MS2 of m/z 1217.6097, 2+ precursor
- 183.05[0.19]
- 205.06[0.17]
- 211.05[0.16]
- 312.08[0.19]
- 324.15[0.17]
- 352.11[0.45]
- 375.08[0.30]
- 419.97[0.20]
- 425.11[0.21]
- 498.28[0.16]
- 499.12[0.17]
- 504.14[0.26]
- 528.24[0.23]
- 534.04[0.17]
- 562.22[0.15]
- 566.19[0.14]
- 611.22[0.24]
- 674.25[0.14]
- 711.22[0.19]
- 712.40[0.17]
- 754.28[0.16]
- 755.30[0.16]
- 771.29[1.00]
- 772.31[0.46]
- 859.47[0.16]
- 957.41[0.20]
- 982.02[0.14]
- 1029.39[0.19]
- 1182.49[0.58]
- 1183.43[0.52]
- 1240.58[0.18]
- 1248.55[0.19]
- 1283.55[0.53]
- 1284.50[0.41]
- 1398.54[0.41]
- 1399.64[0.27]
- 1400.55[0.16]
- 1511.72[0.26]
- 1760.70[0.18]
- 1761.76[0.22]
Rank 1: FGM(+15.99)PILTFIDTPGAWPGIEAER (near certain)
Modifications: oxidation on M3
Calculated mass: 2433.2039 Da
Precursor mass error: +0.4 ppm
Matched intensity: 65%
Backbone bonds with an ion: 12 of 21
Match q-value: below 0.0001
Source protein: Acetyl-coenzyme A carboxylase carboxyl transferase subunit alpha (accA, Q117H3)
Measured neutral mass: 2433.205 Da
Peak annotations:
375.08 y3
504.14 y4
674.25 y6
771.29 y7
957.41 y8
1182.49 y11
1283.55 y12
1398.54 y13
1511.72 y14
205.06 b2
352.11 b3
562.22 b5
1760.70 b16
754.28 y7-NH3
324.15 a3
772.31 y7 M+1
1183.43 y11 M+1
1284.50 y12 M+1
1399.64 y13 M+1
1761.76 b16 M+1

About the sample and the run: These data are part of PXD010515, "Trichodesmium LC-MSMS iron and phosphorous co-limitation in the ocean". Sample organism: Trichodesmium erythraeum IMS101. Recorded for this sample: strain: IMS101. The proteins were cleaved with trypsin. Run on Orbitrap Fusion. Fragment tolerance: 0.5 m/z.